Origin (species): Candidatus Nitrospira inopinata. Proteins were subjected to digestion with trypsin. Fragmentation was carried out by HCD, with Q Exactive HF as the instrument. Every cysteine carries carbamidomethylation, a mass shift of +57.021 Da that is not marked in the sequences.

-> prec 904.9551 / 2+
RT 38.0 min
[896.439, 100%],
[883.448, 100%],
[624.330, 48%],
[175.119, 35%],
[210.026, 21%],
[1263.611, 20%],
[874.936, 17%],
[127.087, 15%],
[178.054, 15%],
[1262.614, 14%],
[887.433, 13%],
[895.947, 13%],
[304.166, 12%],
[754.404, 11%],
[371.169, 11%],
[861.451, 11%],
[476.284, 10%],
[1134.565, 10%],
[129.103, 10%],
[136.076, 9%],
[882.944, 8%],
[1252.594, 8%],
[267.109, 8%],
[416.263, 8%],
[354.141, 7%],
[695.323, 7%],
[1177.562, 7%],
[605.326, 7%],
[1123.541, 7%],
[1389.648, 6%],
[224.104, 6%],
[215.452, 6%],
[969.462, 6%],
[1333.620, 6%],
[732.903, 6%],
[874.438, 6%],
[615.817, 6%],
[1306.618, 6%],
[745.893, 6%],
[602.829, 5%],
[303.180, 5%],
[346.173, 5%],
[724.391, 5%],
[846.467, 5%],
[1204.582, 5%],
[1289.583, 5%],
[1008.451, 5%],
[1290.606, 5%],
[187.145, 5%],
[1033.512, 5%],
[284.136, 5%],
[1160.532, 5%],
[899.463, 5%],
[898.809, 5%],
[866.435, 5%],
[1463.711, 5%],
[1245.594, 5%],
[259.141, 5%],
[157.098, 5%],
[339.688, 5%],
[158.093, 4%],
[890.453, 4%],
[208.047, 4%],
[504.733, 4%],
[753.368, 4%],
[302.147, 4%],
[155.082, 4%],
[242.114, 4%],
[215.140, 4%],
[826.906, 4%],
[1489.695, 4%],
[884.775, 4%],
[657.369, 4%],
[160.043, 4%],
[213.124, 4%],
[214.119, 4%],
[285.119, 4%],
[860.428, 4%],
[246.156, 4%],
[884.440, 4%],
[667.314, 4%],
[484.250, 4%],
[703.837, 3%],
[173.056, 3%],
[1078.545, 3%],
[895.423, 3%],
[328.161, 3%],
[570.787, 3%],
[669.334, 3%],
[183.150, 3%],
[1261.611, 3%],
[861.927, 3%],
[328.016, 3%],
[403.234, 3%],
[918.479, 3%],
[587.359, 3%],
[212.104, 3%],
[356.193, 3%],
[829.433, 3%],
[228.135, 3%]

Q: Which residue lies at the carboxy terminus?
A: Arginine, written R.

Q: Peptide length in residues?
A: Length: 14 residues.

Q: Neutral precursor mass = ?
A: Using (m/z − 1.00728) × 2, the mass is 1807.896 Da.

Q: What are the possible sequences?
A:
- [+43.0058]-LFVHESRYEELTSR, probable

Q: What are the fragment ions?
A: 129.103 a1, 136.076 Y immonium, 157.098 b1, 158.093 y1-NH3, 175.119 y1, 304.166 b2, 346.173 y3-NH3, 354.141 internal HES, 403.234 b3, 476.284 y4, 570.787 y9²⁺, 605.326 y5, 667.314 b10²⁺, 669.334 b5, 695.323 y11-NH3²⁺, 703.837 y11²⁺, 753.368 y12²⁺, 826.906 y13²⁺, 895.947 precursor-H2O²⁺, 896.439 precursor-NH3²⁺, 1123.541 y9-NH3, 1204.582 b9, 1252.594 y10-NH3, 1333.620 b10, 1389.648 y11-NH3

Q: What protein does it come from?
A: aldehyde dehydrogenase (NAD(+)) (NITINOP_2690, A0A0S4KWV5), residues 306 to 319.

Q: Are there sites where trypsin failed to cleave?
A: Yes; the enzyme missed 1, after R7.

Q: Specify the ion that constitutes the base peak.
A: The signal at m/z 896.439 is annotated precursor-NH3²⁺: the whole peptide after loss of ammonia.